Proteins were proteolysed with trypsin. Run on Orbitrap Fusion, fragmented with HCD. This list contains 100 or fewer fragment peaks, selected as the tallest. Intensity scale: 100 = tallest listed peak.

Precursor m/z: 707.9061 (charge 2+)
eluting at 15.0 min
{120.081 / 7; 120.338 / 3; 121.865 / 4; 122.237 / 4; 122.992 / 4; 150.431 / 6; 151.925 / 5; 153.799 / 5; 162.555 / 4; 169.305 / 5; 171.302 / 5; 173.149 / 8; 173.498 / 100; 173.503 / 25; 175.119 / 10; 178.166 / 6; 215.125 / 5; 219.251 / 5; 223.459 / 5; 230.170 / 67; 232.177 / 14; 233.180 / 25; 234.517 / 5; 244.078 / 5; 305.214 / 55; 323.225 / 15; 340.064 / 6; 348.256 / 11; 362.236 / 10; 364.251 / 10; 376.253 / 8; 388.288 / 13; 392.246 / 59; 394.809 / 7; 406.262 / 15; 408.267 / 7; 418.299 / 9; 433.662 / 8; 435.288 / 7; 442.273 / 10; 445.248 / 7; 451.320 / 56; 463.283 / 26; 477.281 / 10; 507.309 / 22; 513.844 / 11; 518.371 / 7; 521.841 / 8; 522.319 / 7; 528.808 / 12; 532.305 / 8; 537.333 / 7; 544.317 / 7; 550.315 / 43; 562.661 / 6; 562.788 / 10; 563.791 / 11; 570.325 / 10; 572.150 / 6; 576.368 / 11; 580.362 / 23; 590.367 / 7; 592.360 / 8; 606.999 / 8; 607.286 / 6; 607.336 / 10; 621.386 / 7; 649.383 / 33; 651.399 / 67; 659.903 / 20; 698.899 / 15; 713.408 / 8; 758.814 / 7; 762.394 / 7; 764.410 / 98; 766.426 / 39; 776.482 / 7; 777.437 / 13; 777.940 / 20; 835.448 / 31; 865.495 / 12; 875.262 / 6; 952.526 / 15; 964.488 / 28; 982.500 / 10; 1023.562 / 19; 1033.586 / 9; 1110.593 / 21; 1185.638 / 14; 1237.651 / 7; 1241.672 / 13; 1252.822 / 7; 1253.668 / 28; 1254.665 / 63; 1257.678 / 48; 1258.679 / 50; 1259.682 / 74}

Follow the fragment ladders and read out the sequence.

The neutral mass of the precursor (m/z 707.9061, 2+) is 1413.798 Da.

y ions read from the C-terminal end; the starting point is water plus a proton (19.018):
y1 451.320: +432.302 = K(+304.21)
y2 580.362: +129.042 = E
y3 651.399: +71.037 = A
y4 766.426: +115.027 = D
y5 865.495: +99.069 = V
y6 952.526: +87.031 = S
y7 1023.562: +71.036 = A
Difference between MH+ and the last y ion: 391.24 = S with the terminal +304.21

Start at 1.007 (a proton) and follow the b series from the N-terminus:
b1 392.246: +391.239 = S with the terminal +304.21
b2 463.283: +71.037 = A
b3 550.315: +87.032 = S
b4 649.383: +99.068 = V
b5 764.410: +115.027 = D
b6 835.448: +71.038 = A
b7 964.488: +129.040 = E
How far from the last b ion to MH+ minus water? 432.31 = K(+304.21)

The sequence assigned to this spectrum is [TMTpro]-SASVDAEK[TMTpro], and its computed mass is 1413.796 Da.

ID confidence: 0.99
Fragment annotation:
764.410 → b5
651.399 → y3
392.246 → b1
451.320 → y1
305.214 → tag ion
550.315 → b3
766.426 → y4
649.383 → b4
835.448 → b6
964.488 → b7
463.283 → b2
580.362 → y2
1023.562 → y7
698.899 → p-H2O++
952.526 → y6
865.495 → y5
364.251 → a1
532.305 → b3-H2O
621.386 → a4
522.319 → a3
435.288 → a2